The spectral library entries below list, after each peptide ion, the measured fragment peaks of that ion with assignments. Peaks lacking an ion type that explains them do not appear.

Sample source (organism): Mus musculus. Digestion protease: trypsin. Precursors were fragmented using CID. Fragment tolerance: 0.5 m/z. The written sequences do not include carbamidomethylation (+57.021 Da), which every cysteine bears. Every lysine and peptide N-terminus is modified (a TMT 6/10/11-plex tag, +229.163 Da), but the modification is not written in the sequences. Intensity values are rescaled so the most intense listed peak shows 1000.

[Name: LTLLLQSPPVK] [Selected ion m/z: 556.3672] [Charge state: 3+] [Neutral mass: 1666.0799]
286.68  30 y(3) 2+
335.28  1000 y(4) 2+
376.20  77 y(1)
377.24  18 y(1) isotope
378.76  227 y(5) 2+
392.33  99 b(5) 2+
433.77  27 y(6)-H2O 2+
442.80  109 y(6) 2+
456.22  50 b(6) 2+
499.79  449 b(7) 2+ or y(7) 2+
539.34  140 b(8)-H2O 2+ or b(3)-H2O
547.33  137 y(8)-NH3 2+ or y(8)-H2O 2+
550.24  530 prec-H2O 3+
572.24  129 y(3)
573.33  26 y(3) isotope
646.28  60 b(10) 2+
669.28  252 y(4)
756.38  70 y(5)
783.42  57 b(5)
911.39  97 b(6)
912.53  16 b(6) isotope
998.63  358 b(7)
Confidence in the match: confident

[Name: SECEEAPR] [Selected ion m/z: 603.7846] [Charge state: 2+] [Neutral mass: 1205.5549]
175.04  45 y(1)
255.17  154 y(2)-NH3
272.20  113 y(2)
289.22  25 a(1)
343.27  643 y(3)
446.22  241 b(2)
447.29  24 b(2) isotope
454.16  49 y(4)-H2O
472.24  506 y(4)
473.26  63 y(4) isotope
594.85  657 prec-H2O 2+
606.18  37 b(3)
707.23  80 a(4)
735.18  555 b(4)
736.13  61 b(4) isotope
761.23  192 y(6)
864.22  1000 b(5)
865.20  106 b(5) isotope
890.12  89 y(7)
917.24  22 b(6)-H2O
935.25  684 b(6)
936.23  59 b(6) isotope
1032.23  34 b(7)
1033.08  26 b(7) isotope
Confidence in the match: confident

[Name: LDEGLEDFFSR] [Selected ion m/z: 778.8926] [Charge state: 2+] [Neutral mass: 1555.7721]
315.23  25 a(1)
343.26  59 b(1)
458.21  332 b(2)
459.26  30 b(2) isotope
539.13  28 y(4)-NH3
556.13  849 y(4)
557.04  100 y(4) isotope
559.11  39 a(3)
587.14  160 b(3)
588.14  12 b(3) isotope
644.10  28 b(4)
671.20  163 y(5)
757.31  114 b(5)
758.37  48 b(5) isotope
769.90  304 prec-H2O 2+
858.38  47 a(6)
886.31  184 b(6)
913.31  25 y(7)
970.25  197 y(8)
971.42  32 y(8) isotope
1001.40  1000 b(7)
1099.46  374 y(9)
1148.48  115 b(8)
1214.56  149 y(10)
1295.71  64 b(9)
1364.42  25 b(10)-H2O
1382.48  37 b(10)
1383.40  19 b(10) isotope
Confidence in the match: confident

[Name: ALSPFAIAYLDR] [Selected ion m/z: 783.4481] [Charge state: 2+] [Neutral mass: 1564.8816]
273.16  98 a(1)
301.21  300 b(1)
386.27  131 a(2)
403.23  31 y(3)
414.21  378 b(2)
473.35  101 a(3)
483.22  57 b(3)-H2O
501.15  743 b(3)
502.33  47 b(3) isotope
566.17  53 y(4)
620.27  44 y(5)-NH3
637.18  153 y(5)
638.38  77 y(5) isotope
727.26  36 b(5)-H2O
745.24  103 b(5)
750.13  100 y(6)
751.05  43 y(6) isotope
774.33  417 prec-H2O 2+
816.37  313 b(6)
821.30  54 y(7)
929.37  333 b(7)
968.28  48 y(8)
982.51  38 b(8)-H2O
1000.55  262 b(8)
1065.61  1000 y(9)
1152.59  665 y(10)
1163.48  154 b(9)
1265.59  389 y(11)
1276.60  56 b(10)
1391.59  675 b(11)
1392.58  171 b(11) isotope
Confidence in the match: confident

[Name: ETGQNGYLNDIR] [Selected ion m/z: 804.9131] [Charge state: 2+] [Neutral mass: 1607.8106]
288.17  458 y(2)
359.30  57 b(1)
460.17  27 b(2)
630.28  33 y(5)
645.24  33 b(4)
759.23  58 b(5)
796.18  484 prec-H2O 2+
816.31  36 b(6)
850.20  26 y(7)
964.54  30 y(8)
979.37  77 b(7)
1149.65  38 y(10)
1206.44  29 b(9)
1207.29  10 b(9) isotope
1250.39  88 y(11)
1251.23  13 y(11) isotope
1303.38  31 b(10)-H2O
1304.53  67 b(10)-NH3
1321.56  1000 b(10)
1322.69  106 b(10) isotope
1434.66  51 b(11)
Confidence in the match: confident